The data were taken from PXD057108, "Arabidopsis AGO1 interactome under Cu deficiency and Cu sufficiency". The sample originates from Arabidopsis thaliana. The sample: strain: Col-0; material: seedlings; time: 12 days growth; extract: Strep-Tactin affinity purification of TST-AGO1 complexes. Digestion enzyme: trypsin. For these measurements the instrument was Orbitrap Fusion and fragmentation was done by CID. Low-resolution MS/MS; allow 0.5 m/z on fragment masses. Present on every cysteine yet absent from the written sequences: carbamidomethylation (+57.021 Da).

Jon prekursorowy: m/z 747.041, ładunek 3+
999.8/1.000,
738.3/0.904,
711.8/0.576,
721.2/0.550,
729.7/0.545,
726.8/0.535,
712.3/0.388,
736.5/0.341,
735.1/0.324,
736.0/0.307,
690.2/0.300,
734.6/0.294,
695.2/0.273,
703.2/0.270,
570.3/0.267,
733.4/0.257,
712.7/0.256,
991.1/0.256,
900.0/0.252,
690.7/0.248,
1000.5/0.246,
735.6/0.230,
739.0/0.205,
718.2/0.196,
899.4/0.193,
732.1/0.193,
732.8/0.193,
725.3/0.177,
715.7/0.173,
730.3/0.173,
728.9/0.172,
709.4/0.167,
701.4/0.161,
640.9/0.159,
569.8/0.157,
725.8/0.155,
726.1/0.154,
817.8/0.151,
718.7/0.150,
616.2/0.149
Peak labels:
y6: 733.4
y14^2+: 817.8
y15^2+ +Y: 899.4
y17^2+ +SI: 999.8
b12^2+: 718.7
Best candidate: LQSIYERLDAMDAETAEKR
Probability correct: 90%
Not ruled out: n/a
Mods: none | Theoretical neutral mass: 2238.0950 Da | Bonds covered: 5 of 18 | Taxon: Arabidopsis thaliana | Neutral mass: 2238.101 Da | Order not shown by the fragments: L1-Q2, S3-I4, E6-D12, E14-R19